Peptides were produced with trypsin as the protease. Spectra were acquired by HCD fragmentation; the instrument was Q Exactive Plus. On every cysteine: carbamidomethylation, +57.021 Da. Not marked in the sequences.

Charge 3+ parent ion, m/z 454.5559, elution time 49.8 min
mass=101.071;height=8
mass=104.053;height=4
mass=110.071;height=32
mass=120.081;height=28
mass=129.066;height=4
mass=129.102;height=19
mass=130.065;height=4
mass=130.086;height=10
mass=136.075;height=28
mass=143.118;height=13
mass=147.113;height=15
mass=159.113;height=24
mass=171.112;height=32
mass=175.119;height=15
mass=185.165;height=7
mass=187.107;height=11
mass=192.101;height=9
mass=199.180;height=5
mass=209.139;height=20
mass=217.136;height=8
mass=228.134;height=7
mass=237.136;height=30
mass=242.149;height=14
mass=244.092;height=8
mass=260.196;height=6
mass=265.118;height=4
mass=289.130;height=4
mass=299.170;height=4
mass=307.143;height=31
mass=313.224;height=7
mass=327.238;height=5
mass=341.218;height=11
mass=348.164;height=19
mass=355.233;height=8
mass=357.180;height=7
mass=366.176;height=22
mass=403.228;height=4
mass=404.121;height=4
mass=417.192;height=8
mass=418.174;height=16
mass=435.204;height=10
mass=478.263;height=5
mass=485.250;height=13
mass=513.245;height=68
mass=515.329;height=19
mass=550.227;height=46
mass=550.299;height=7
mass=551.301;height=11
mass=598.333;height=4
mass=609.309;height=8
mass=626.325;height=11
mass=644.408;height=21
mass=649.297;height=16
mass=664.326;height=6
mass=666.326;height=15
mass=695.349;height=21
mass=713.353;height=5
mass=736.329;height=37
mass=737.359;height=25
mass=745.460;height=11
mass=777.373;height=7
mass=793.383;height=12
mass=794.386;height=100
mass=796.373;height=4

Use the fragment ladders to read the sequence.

The precursor ion at m/z 454.5559 carries charge 3+, so its neutral mass is 1360.646 Da.

Start at 19.018 (water plus a proton) and follow the y series from the C-terminus:
y1 147.113: +128.095 = K
y2 307.143: +160.030 = C(+57.02)
y3 435.204: +128.061 = Q
y4 550.227: +115.023 = D
y5 649.297: +99.070 = V
y6 736.329: +87.032 = S
Difference between MH+ and the last y ion: 625.32 = a gap, not read here

b ions: N-terminus first, starting mass one proton (1.007):
b2 237.136: +236.129 = a gap consistent with H + V
b3 366.176: +129.040 = E
b4 513.245: +147.069 = F
b5 626.325: +113.080 = L/I
b6 713.353: +87.028 = S

So far the sequence reads [gap 236.129]EFLSVDQCK, with masses in place of the unread parts. Each L may be isoleucine.

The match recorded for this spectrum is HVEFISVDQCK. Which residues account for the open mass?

- HV: calculated 236.127, observed 236.129
Whole peptide: calculated 1360.645 Da, measured 1360.646.

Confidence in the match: 99%
Peak assignments: [(513.245, "b4"), (550.227, "y4"), (736.329, "y6"), (110.071, "imm H"), (307.143, "y2"), (237.136, "b2"), (120.081, "imm F"), (159.113, "internal SV-CO"), (366.176, "b3"), (695.349, "b6-H2O"), (209.139, "a2"), (348.164, "b3-H2O"), (129.102, "y1-H2O"), (418.174, "y3-NH3"), (649.297, "y5"), (147.113, "y1"), (485.250, "a4"), (187.107, "internal SV"), (626.325, "b5"), (130.086, "y1-NH3"), (435.204, "y3"), (417.192, "y3-H2O"), (101.071, "imm Q"), (244.092, "internal DQ"), (357.180, "b6++"), (713.353, "b6"), (598.333, "a5"), (404.121, "internal DQC"), (289.130, "y2-H2O")]
Probably mixed in: LGADFVER (2+, m/z 453.74): b2 171.112, y1 175.119, b3 242.149, y3 403.228, y4 550.299, y7 793.383